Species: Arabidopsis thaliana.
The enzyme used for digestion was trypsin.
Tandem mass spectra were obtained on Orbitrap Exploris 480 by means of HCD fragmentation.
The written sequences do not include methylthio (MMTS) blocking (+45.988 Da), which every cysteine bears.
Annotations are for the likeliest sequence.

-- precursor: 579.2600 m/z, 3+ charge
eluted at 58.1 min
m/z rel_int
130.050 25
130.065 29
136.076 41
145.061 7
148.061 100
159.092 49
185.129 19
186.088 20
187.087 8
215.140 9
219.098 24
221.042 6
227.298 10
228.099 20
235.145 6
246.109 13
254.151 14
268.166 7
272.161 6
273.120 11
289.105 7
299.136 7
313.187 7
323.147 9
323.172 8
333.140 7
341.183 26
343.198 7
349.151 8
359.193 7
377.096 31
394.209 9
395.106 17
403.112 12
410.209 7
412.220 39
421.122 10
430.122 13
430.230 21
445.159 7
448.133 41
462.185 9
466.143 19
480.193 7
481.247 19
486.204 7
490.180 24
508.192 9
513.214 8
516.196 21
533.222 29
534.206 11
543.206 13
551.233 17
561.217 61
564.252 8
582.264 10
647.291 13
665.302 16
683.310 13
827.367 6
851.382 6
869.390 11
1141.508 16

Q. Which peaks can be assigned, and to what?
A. 130.05 y1-H2O | 136.08 immonium Y | 148.06 y1 | 159.09 immonium W | 186.09 b2 | 219.10 y2 | 273.12 SGQ internal | 323.15 b3 | 333.14 y4 | 349.15 GQY internal | 564.25 b6-H2O | 582.26 b6 | 665.30 b7-H2O | 683.31 b7 | 851.38 b8-H2O | 869.39 b8 | 1141.51 b11

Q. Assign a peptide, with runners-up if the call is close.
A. NAHSATTWSGQYVGGAE (near certain, 99%)

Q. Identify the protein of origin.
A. Streptavidin (P22629, Streptomyces avidinii), residues 109 to 125.